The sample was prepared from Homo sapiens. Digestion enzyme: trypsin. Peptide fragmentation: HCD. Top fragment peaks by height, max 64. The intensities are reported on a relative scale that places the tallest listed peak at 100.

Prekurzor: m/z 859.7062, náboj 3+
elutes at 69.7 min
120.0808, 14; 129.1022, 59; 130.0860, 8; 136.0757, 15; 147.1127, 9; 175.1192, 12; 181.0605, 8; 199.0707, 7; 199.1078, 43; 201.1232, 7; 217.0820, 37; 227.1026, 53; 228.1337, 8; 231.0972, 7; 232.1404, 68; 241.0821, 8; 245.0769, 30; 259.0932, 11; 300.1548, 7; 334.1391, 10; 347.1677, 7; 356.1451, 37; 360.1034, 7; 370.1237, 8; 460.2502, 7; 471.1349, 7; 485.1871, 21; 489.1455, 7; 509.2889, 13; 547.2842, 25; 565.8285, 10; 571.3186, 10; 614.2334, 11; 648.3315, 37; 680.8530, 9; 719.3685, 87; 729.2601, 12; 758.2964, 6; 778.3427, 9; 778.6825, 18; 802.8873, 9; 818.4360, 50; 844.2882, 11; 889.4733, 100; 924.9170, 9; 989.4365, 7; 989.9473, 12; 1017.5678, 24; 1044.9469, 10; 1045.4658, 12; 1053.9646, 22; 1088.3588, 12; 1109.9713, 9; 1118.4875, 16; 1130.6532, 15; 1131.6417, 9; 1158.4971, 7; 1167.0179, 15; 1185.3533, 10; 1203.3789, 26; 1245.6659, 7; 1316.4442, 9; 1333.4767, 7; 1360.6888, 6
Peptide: DEPEEEEDDEDDLKAVATSLDGR 99%
Mods: none; Chemical formula: C103H161N27O50; Precursor error: +3.2 ppm; Matched intensity: 77%; Backbone bonds with an ion: 20 of 22; Protein match: Serine/threonine-protein kinase WNK2 (WNK2, Q9Y3S1); Position in protein: 171-193; Observed mass: 2576.097 Da
Annotated peaks: {"y1+": 175.1192, "internal EP-CO": 199.1078, "internal SL": 201.1232, "a2+": 217.0820, "internal EP": 227.1026, "internal EE-CO": 231.0972, "y2+": 232.1404, "internal EE-H2O": 241.0821, "b2+": 245.0769, "internal EE": 259.0932, "y3+": 347.1677, "internal EPE": 356.1451, "internal EDD": 360.1034, "y4+": 460.2502, "internal EPEE": 485.1871, "internal EEDD": 489.1455, "y10++": 509.2889, "y5+": 547.2842, "y11++": 565.8285, "internal PEEEE": 614.2334, "y6+": 648.3315, "y13++": 680.8530, "y7+": 719.3685, "b6+": 729.2601, "y21+++": 778.3427, "y21+++ isotope": 778.6825, "y15++": 802.8873, "y8+": 818.4360, "y9+": 889.4733, "y17++": 924.9170, "y18++": 989.4365, "y10+": 1017.5678, "y19-NH3++": 1045.4658, "y19++": 1053.9646, "b9+": 1088.3588, "y20-NH3++": 1109.9713, "y20++": 1118.4875, "y11+": 1130.6532, "y21-NH3++": 1158.4971, "y21++": 1167.0179, "y12+": 1245.6659, "y13+": 1360.6888}